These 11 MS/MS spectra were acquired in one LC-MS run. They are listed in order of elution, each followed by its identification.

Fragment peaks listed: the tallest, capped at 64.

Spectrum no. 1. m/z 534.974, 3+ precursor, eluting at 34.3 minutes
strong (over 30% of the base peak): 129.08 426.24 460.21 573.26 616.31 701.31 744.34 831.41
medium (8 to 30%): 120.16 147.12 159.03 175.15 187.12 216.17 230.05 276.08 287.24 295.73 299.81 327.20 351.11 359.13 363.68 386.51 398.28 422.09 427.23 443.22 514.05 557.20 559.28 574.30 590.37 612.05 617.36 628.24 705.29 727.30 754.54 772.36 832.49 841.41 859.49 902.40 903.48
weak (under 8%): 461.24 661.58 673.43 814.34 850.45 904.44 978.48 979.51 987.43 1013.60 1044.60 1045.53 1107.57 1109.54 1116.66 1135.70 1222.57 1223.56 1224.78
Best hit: RVAVFQASQGVTALR [secure]
Calculated monoisotopic mass: 1601.9002 Da
Explained intensity: 70%
Measured neutral mass: 1601.900 Da
Residues whose order the peaks leave open: R1-A3, A13-L14
What each peak is:
y1: 175.15
y3: 359.13
y4: 460.21
y5: 559.28
y6: 616.31
y7: 744.34
y8: 831.41
y9: 902.40
b3: 327.20
b4: 426.24
b5: 573.26
b5++: 287.24
b6: 701.31
b6++: 351.11
b7: 772.36
b7++: 386.51
b8: 859.49
b9: 987.43
b10: 1044.60
y7-NH3: 727.30
y7-H2O++: 363.68
y8-NH3: 814.34
b8-H2O: 841.41
a1: 129.08
a6: 673.43
b4 13C: 427.23
y4 13C: 461.24
b5 13C: 574.30
y6 13C: 617.36
y8 13C: 832.49
y9 13C: 903.48
b10 13C: 1045.53

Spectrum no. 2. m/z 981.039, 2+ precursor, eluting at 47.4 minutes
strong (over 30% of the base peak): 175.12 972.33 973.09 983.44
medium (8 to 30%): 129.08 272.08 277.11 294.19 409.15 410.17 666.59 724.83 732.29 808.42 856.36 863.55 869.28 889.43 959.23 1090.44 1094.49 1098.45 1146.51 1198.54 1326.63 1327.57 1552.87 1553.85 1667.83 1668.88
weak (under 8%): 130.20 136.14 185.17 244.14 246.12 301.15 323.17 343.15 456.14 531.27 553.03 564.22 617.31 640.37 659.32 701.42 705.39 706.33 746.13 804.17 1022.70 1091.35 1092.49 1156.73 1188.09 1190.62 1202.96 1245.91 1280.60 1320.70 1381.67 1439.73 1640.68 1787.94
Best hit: HRDLLGATNPANALAGTLR [secure]
Calculated monoisotopic mass: 1960.0603 Da
Explained intensity: 38%
Measured neutral mass: 1960.063 Da
Residues whose order the peaks leave open: H1-R2, G6-A7, T8-N9, P10-A11, L14-L18
What each peak is:
y1: 175.12
y7: 701.42
y10: 983.44
y12: 1198.54
y14: 1326.63
y15: 1439.73
y16: 1552.87
y17: 1667.83
b2: 294.19
b3: 409.15
b11: 1146.51
b13++: 666.59
b2-NH3: 277.11
b5-H2O: 617.31
precursor-H2O++: 972.33
y14 13C: 1327.57
y17 13C: 1668.88

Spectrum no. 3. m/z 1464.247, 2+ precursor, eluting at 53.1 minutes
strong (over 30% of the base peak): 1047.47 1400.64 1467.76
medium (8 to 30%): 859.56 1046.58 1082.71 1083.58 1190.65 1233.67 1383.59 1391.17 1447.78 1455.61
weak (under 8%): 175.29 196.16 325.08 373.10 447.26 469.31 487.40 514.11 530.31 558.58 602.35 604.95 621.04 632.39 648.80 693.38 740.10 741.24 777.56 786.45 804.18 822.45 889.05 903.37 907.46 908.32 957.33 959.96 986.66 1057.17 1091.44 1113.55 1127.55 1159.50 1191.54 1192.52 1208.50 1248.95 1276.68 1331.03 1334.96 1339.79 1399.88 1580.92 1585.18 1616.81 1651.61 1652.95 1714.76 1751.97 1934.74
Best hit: EQQTSTFLGNGIAIPHGTTDTRDQVLK [secure]
Calculated monoisotopic mass: 2926.4785 Da
Explained intensity: 23%
Measured neutral mass: 2926.479 Da
Residues whose order the peaks leave open: Q2-F7, L8-I12, P15-H16, T18-D20, T21-R22, D23-K27
What each peak is:
y5: 602.35
y7: 859.56
y11: 1233.67
y13: 1467.76
y14: 1580.92
y26++: 1399.88
b7: 822.45
b12: 1276.68
b17: 1751.97
y10-NH3: 1159.50
b7-H2O: 804.18
a8: 907.46
b26++ or y26-H2O++: 1391.17

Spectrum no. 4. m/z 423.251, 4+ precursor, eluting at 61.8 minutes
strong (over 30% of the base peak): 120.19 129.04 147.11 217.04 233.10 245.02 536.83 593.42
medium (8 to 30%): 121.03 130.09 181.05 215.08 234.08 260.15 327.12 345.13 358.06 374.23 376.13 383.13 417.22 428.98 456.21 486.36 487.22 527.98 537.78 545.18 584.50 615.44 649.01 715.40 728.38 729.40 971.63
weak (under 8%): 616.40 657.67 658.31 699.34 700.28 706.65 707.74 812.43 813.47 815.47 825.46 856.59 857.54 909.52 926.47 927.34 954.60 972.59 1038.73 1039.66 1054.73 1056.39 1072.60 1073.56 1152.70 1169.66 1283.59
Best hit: FIDELTDKLKLNLK [secure]
Calculated monoisotopic mass: 1688.9713 Da
Explained intensity: 63%
Measured neutral mass: 1688.975 Da
Residues whose order the peaks leave open: F1-I2
What each peak is:
y1: 147.11
y2: 260.15
y3: 374.23
y4: 487.22
y5: 615.44
y6: 728.38
y7: 856.59
y7++: 428.98
y8: 971.63
y8++: 486.36
y9: 1072.60
y9++: 536.83
y10++: 593.42
y11++: 657.67
y12++: 715.40
b3: 376.13
y1-H2O: 129.04
y8-NH3: 954.60
y9-H2O: 1054.73
y9-H2O++: 527.98
y10-H2O++: 584.50
y11-H2O++: 649.01
b3-H2O: 358.06
a2: 233.10
immonium F: 120.19
y5 13C: 616.40
y7 13C: 857.54
y8 13C: 972.59
y9 13C: 1073.56

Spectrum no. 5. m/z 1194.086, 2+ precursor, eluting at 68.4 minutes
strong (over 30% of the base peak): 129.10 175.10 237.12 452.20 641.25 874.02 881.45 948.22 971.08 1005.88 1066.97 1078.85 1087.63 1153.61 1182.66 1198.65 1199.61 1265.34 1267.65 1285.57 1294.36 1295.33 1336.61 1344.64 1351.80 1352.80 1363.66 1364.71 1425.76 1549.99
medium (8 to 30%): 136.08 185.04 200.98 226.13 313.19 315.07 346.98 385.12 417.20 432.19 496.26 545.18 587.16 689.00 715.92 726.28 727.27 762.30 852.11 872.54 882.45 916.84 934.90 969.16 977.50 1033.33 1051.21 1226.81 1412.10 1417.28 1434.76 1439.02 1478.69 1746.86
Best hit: M[Oxidation]DASGYPQSAPLPANNVLQIER [probable]
Calculated monoisotopic mass: 2386.1587 Da
Explained intensity: 18%
Measured neutral mass: 2386.157 Da
Residues whose order the peaks leave open: M1-Y6, P7-S9, P11-L12, P13-L18, I20-E21
What each peak is:
y1: 175.10
y3: 417.20
y4: 545.18
y10: 1153.61
y12: 1363.66
y13: 1434.76
y16: 1746.86
y16++: 874.02
b6: 641.25
immonium Y: 136.08

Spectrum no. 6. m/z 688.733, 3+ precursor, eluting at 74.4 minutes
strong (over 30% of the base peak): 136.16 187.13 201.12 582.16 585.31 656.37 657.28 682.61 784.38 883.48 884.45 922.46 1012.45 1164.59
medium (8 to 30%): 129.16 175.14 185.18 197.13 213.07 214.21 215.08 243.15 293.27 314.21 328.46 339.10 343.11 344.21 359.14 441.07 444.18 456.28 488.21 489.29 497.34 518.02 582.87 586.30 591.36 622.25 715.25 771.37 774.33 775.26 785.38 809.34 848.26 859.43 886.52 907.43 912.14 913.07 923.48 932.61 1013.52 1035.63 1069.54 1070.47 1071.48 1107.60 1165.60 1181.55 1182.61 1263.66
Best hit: QLEERLGLIEVQAPILSR [probable]
Calculated monoisotopic mass: 2063.1739 Da
Explained intensity: 44%
Measured neutral mass: 2063.177 Da
Residues whose order the peaks leave open: Q1-L2, E3-I9, I15-S17
What each peak is:
y1: 175.14
y4: 488.21
y5: 585.31
y5++: 293.27
y6: 656.37
y7: 784.38
y8: 883.48
y9: 1012.45
y16++: 912.14
b10: 1181.55
b10++: 591.36
y10-H2O: 1107.60
b7-NH3: 809.34
b8-NH3: 922.46
b11-NH3: 1263.66
a3: 343.11
precursor-H2O+++: 682.61
y5 13C: 586.30
y6 13C: 657.28
y7 13C: 785.38
b8-NH3 13C: 923.48
y9 13C: 1013.52

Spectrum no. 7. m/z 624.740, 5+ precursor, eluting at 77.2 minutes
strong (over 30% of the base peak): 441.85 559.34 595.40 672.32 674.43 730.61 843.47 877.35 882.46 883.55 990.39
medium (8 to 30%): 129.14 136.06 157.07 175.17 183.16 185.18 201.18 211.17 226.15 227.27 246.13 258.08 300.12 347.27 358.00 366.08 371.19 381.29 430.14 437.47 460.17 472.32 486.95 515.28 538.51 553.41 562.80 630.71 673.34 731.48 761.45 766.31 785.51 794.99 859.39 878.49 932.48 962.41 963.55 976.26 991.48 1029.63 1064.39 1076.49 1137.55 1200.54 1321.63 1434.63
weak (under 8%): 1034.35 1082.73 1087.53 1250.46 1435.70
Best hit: IADALASAAGHLDDLPGALSALSDLHAHKLR [secure]
Calculated monoisotopic mass: 3118.6523 Da
Explained intensity: 29%
Measured neutral mass: 3118.664 Da
Residues whose order the peaks leave open: I1-A2, L5-D14, P16-L19, S20-A21, S23-L25, H26-A27, H28-L30
What each peak is:
y1: 175.17
y4: 553.41
y6: 761.45
y6++: 381.29
y9: 1076.49
y10++: 595.40
y12++: 674.43
y16++: 843.47
y16+++: 562.80
b2: 185.18
b3: 300.12
b4: 371.19
b14: 1321.63
b15: 1434.63
a2 or y1-H2O: 157.07
y15++ or b17++: 794.99
b15 13C: 1435.70

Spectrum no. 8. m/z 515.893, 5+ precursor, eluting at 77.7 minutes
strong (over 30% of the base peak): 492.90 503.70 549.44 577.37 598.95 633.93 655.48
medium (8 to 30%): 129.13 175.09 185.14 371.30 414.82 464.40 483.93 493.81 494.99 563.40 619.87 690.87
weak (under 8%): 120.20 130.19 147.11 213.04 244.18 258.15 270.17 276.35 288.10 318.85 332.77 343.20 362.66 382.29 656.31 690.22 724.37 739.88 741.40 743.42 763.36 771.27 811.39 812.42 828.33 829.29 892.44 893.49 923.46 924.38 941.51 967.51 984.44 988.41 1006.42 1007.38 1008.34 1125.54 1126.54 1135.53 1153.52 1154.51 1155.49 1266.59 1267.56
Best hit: ERHQIVENFLLVLGVSPEIARR [secure]
Calculated monoisotopic mass: 2574.4394 Da
Explained intensity: 80%
Measured neutral mass: 2574.429 Da
Residues whose order the peaks leave open: E1-Q4, P17-R21
What each peak is:
y1: 175.09
y6: 741.40
y6++: 371.30
y7: 828.33
y7++: 414.82
y8++: 464.40
y9: 984.44
y9++: 492.90
y10++: 549.44
y11++: 598.95
y12++: 655.48
b4++: 276.35
b5++: 332.77
b6: 763.36
b6++: 382.29
b7: 892.44
b8: 1006.42
b8++: 503.70
b9: 1153.52
b9++: 577.37
b10: 1266.59
b10++: 633.93
b11++: 690.87
b12++: 739.88
y6-NH3: 724.37
y7-NH3: 811.39
y9-NH3: 967.51
y9-H2O++: 483.93
b8-H2O++: 494.99
immonium F: 120.20
y7-NH3 13C: 812.42
y7 13C: 829.29
b7 13C: 893.49
b8 13C: 1007.38
b9 13C: 1154.51
b10 13C: 1267.56

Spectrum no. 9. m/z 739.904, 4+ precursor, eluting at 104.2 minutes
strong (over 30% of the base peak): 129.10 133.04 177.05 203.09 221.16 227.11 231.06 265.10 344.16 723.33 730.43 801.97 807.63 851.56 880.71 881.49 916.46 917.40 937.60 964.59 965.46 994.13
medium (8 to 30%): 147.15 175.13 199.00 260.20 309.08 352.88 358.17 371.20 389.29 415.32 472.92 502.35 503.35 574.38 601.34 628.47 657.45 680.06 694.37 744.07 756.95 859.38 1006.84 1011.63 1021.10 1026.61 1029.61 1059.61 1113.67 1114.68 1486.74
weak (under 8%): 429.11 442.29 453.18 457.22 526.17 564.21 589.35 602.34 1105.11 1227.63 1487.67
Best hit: SKPEM[Oxidation]LIELFRIEVPEIGEEVIEIK [secure]
Calculated monoisotopic mass: 2955.5879 Da
Explained intensity: 42%
Measured neutral mass: 2955.587 Da
Residues whose order the peaks leave open: S1-E4, L6-E8, L9-E13, P15-E16
What each peak is:
y1: 147.15
y2: 260.20
y3: 389.29
y4: 502.35
y5: 601.34
y6: 730.43
y7: 859.38
y8: 916.46
y9: 1029.61
y17++: 1006.84
b4: 442.29
b5: 589.35
b8++: 472.92
b13++: 801.97
b14++: 851.56
b16++: 964.59
b17++: 1021.10
b24+++: 937.60
y1-H2O: 129.10
y3-H2O: 371.20
y9-H2O: 1011.63
b2-NH3: 199.00
b19-H2O++: 1105.11
y4 13C: 503.35
y5 13C: 602.34
y8 13C: 917.40

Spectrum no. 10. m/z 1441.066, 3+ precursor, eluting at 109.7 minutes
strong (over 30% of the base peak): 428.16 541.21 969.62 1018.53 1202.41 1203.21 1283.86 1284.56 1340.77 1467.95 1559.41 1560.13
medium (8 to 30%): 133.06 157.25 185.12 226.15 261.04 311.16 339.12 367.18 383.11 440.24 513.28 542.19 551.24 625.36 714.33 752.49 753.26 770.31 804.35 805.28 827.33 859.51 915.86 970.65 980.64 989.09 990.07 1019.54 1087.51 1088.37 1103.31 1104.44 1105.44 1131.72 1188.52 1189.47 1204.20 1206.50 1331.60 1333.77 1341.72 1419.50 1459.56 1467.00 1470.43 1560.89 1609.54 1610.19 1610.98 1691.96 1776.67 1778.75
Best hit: AIENLTQGNYTPSPGVIYPTLDFLQEQSLITIREEEGGK [probable]
Calculated monoisotopic mass: 4320.1802 Da
Explained intensity: 40%
Measured neutral mass: 4320.176 Da
Residues whose order the peaks leave open: A1-I2, E3-N4, T6-Q7, N9-Y10, T11-S13, P14-I17, P19-T20, L21-D22, F23-Q27, S28-I30, T31-I32, R33-E36, G37-K39
What each peak is:
y3: 261.04
y7: 804.35
y9: 1018.53
y12: 1331.60
y17++: 989.09
y19++: 1103.31
y21++: 1202.41
y22++: 1283.86
y26++: 1467.00
y29++: 1609.54
y32++: 1776.67
b2: 185.12
b4: 428.16
b5: 541.21
b7: 770.31
b8: 827.33
b10: 1104.44
b6-NH3: 625.36
b7-NH3: 753.26
b10-NH3: 1087.51
b11-NH3: 1188.52
b12-H2O: 1284.56
a5: 513.28
y7 13C: 805.28
y9 13C: 1019.54
b11-NH3 13C: 1189.47

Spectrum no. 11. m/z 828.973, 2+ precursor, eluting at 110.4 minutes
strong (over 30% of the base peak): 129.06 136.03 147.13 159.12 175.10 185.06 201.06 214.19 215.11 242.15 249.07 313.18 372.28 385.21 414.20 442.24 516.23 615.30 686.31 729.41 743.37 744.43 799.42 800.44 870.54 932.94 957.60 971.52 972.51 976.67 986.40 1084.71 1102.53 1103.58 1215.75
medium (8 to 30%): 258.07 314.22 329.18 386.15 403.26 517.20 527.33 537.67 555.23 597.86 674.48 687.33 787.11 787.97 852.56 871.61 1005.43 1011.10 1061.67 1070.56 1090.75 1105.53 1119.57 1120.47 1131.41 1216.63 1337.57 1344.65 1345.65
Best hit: AGIAEIMTALAVLQQK [secure]
Calculated monoisotopic mass: 1655.9280 Da
Explained intensity: 48%
Measured neutral mass: 1655.931 Da
Residues whose order the peaks leave open: A1-G2, M7-T8, L10-A11
What each peak is:
y1: 147.13
y3: 403.26
y4: 516.23
y5: 615.30
y7: 799.42
y8: 870.54
y10: 1102.53
y11: 1215.75
y12: 1344.65
b2: 129.06
b3: 242.15
b4: 313.18
b5: 442.24
b6: 555.23
y2-NH3: 258.07
y3-H2O: 385.21
y8-H2O: 852.56
a3: 214.19
a5: 414.20
a6: 527.33
b7 or y6: 686.31
y9 or b10: 971.52
y4 13C: 517.20
y8 13C: 871.61
y10 13C: 1103.58
y11 13C: 1216.63
y12 13C: 1345.65

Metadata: The peptides result from digestion with trypsin. Peptides were fragmented with HCD and the spectra were recorded on Orbitrap Fusion. Fragment masses are of low resolution, good to about 0.5 m/z.